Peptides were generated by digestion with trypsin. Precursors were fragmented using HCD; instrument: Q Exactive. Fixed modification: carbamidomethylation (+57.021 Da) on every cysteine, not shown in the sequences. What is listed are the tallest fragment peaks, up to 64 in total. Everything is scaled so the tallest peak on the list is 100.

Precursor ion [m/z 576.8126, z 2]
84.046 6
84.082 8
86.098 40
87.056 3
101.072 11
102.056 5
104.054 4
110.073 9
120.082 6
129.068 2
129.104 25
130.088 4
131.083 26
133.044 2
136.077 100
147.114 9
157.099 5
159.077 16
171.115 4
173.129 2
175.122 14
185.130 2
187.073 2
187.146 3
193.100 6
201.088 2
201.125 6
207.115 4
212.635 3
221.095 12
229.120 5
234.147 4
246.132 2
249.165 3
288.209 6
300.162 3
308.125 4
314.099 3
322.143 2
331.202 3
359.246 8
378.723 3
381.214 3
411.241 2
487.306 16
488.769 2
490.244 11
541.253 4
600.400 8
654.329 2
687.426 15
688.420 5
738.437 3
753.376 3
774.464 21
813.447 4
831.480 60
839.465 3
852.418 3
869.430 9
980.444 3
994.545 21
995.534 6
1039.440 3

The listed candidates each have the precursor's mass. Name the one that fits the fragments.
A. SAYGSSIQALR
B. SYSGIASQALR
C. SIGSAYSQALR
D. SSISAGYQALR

Answer: A

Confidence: 0.99
Explained peaks: y(1)+ 175.122, y(2)+ 288.209, y(3)+ 359.246, y(4)+ 487.306, y(6)+ 687.426, y(7)+ 774.464, y(8)+ 831.480, y(9)+ 994.545, b(2)+ 159.077, b(3)+ 322.143, y(7)-H2O++ 378.723, y(9)-H2O++ 488.769, a(2)+ 131.083, AL internal 185.130, YG-CO internal 193.100, SI internal 201.125, YG internal 221.095, imm Q-NH3 84.046, imm L/I 86.098, imm Q 101.072, imm Y 136.077